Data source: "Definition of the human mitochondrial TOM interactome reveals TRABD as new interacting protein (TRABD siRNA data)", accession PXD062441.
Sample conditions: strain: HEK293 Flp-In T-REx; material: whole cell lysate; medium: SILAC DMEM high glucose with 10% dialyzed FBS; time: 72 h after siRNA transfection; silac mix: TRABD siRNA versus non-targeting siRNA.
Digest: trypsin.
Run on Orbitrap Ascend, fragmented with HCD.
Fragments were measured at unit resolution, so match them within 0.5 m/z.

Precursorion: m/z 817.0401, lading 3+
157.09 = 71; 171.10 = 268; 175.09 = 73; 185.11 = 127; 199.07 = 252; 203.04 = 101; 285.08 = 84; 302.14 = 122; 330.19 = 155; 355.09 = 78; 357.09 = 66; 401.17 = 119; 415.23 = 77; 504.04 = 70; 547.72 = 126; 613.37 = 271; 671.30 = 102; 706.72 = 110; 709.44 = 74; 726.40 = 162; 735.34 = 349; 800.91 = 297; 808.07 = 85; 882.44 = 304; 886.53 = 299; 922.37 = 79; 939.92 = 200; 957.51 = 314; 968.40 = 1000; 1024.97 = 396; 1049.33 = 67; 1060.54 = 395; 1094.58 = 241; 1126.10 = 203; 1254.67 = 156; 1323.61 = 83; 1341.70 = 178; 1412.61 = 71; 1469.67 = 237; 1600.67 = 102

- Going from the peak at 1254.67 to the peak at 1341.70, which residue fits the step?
  A difference of 87.03 is observed; it matches serine (S), residue mass 87.03.

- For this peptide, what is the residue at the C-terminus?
  It is arginine (R).

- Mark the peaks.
  171.10 a2
185.11 y1
199.07 b2
302.14 a3
330.19 b3
401.17 b4
547.72 y10++
613.37 y6
671.30 y12++
706.72 y13++
709.44 y7-NH3
726.40 y7
735.34 y14++
800.91 y15++
882.44 y16++
886.53 y8
939.92 y17++
957.51 y9
968.40 y18++
1024.97 y19++
1060.54 y20++
1094.58 y10
1126.10 y21++
1254.67 y11
1323.61 y12-H2O
1341.70 y12
1412.61 y13
1469.67 y14
1600.67 y15

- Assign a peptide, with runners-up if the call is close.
  VVMALGDYMGASC[+57.0215]HAC[+57.0215]IGGTNVR[+10.0083] - confident

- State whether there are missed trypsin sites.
  It has none.

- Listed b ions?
  b2, b3 and b4.

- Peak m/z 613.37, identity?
  The peak at m/z 613.37 is assigned to y6, which represents the last 6 residues (GGTNVR), charge 1+.

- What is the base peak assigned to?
  m/z 968.40 is identified as y18++, representing the last 18 residues (GDYMGASCHACIGGTNVR), charge 2+.